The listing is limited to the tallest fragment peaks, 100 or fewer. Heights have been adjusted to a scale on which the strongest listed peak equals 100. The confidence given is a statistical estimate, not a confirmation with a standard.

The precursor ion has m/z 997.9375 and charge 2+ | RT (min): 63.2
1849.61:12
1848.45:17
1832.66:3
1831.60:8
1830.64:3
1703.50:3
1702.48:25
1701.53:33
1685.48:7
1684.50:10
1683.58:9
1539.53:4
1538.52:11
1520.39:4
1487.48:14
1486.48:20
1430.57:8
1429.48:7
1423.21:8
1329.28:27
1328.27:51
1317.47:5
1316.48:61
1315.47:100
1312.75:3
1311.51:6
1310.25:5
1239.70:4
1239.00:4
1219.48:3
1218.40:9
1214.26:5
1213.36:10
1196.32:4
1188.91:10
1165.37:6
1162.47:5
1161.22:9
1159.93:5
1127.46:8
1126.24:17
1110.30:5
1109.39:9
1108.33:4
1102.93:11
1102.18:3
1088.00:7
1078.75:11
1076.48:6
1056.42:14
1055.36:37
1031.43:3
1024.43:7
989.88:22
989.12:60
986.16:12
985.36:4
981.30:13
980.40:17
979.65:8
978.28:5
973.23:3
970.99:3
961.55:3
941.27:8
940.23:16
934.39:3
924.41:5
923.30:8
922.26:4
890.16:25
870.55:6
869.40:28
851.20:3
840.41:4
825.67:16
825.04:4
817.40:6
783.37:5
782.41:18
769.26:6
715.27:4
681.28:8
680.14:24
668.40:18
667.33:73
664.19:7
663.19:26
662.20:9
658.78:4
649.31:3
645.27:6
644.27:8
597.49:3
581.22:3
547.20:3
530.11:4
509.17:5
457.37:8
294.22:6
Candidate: TDEYGNPYGESDPLYFK
Estimated probability: 99%
PTMs: none
Calculated mass: 1993.8582 Da
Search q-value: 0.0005
Source protein: Fibro-slime domain-containing protein/pilin isopeptide linkage domain-containing protein (SAMN02745229_03512, A0A1M6DG74)
Position in protein: 512-528
Protein's organism: Butyrivibrio fibrisolvens
Neutral mass: 1993.860 Da
Explained peaks: [(294.22, "y(2)"), (457.37, "y(3)"), (509.17, "b(4)"), (662.20, "b(6)-H2O"), (663.19, "b(6)-NH3"), (664.19, "b(6)-NH3+i"), (667.33, "y(5)"), (668.40, "y(5)+i"), (680.14, "b(6)"), (681.28, "b(6)+i"), (715.27, "y(12)^2"), (782.41, "y(6)"), (783.37, "y(6)+i"), (825.67, "y(14)^2"), (851.20, "y(7)-H2O"), (869.40, "y(7)"), (870.55, "y(7)+i"), (890.16, "y(15)^2"), (922.26, "b(8)-H2O"), (923.30, "b(8)-NH3"), (924.41, "b(8)-NH3+i"), (940.23, "b(8)"), (941.27, "b(8)+i"), (980.40, "y(8)-H2O or b(9)-NH3"), (989.12, "parent-H2O^2"), (1055.36, "y(9)"), (1056.42, "y(9)+i"), (1108.33, "b(10)-H2O"), (1109.39, "b(10)-NH3"), (1110.30, "b(10)-NH3+i"), (1126.24, "b(10)"), (1196.32, "b(11)-NH3"), (1213.36, "b(11)"), (1214.26, "b(11)+i"), (1218.40, "y(10)"), (1219.48, "y(10)+i"), (1310.25, "b(12)-H2O"), (1315.47, "y(11)"), (1316.48, "y(11)+i"), (1328.27, "b(12)"), (1329.28, "b(12)+i"), (1429.48, "y(12)"), (1486.48, "y(13)"), (1487.48, "y(13)+i"), (1520.39, "b(14)-H2O"), (1538.52, "b(14)"), (1539.53, "b(14)+i"), (1683.58, "b(15)-H2O"), (1701.53, "b(15)"), (1702.48, "b(15)+i"), (1830.64, "b(16)-H2O"), (1831.60, "b(16)-NH3"), (1832.66, "b(16)-NH3+i"), (1848.45, "b(16)"), (1849.61, "b(16)+i")]

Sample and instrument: Experimental condition: medium: YCFA medium. Proteins were digested with trypsin. Fragmentation used: CID. Fragments were measured at unit resolution, so match them within 0.5 m/z.